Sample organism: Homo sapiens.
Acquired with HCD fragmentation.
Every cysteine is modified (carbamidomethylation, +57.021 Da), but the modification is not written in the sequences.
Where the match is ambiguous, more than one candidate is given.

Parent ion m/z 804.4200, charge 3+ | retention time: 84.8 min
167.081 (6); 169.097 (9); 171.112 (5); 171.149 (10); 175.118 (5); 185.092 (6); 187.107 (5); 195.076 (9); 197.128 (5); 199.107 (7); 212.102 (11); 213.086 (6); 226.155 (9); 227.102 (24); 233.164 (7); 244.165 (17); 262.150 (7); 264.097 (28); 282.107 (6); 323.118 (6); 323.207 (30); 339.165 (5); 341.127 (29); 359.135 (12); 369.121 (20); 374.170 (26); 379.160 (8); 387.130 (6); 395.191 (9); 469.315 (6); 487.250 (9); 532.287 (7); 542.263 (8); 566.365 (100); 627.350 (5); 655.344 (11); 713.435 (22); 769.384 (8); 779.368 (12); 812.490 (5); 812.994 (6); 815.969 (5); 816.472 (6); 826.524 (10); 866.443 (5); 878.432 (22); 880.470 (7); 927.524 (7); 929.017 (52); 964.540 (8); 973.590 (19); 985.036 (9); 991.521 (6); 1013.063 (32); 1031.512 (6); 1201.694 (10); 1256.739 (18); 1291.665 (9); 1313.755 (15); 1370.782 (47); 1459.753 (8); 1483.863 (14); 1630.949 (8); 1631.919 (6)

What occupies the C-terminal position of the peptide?
K, lysine.

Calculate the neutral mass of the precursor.
In daltons, 2410.238, from (m/z − 1.00728) × 3.

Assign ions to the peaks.
244.165 [y2]; 469.315 [y4]; 566.365 [y5]; 713.435 [y6]; 826.524 [y7]; 973.590 [y8]; 1256.739 [y11]; 1313.755 [y12]; 1370.782 [y13]; 1483.863 [y14]; 1630.949 [y15]; 815.969 [y15²⁺]; 929.017 [y17²⁺]; 964.540 [y18²⁺]; 1013.063 [y19²⁺]; 227.102 [b2]; 387.130 [b3]; 226.155 [y2-H2O]; 369.121 [b3-H2O]; 199.107 [a2]; 359.135 [a3]; 167.081 [PS-H2O internal]; 169.097 [PA internal]; 171.112 [LG internal]; 185.092 [PS internal]; 187.107 [SV internal]; 212.102 [GGP internal]; 323.207 [PPK internal]; 374.170 [PEF internal]; 395.191 [PAPE internal]; 542.263 [PAPEF internal]; 655.344 [PAPEFL internal]; 816.472 [y15²⁺ isotope]

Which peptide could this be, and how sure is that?
1) [Acetyl]-PSCPAPEFLGGPSVFLFPPKPK - very strong

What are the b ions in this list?
b2 and b3.

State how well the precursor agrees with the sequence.
Theoretical m/z = 804.4205, thus error = -0.6 ppm.

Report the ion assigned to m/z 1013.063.
That's y19²⁺ at m/z 1013.063, in other words the last 19 residues (PAPEFLGGPSVFLFPPKPK), charge 2+.

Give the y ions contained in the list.
y2, y4, y5, y6, y7, y8, y11, y12, y13, y14, y15, y17, y18 and y19.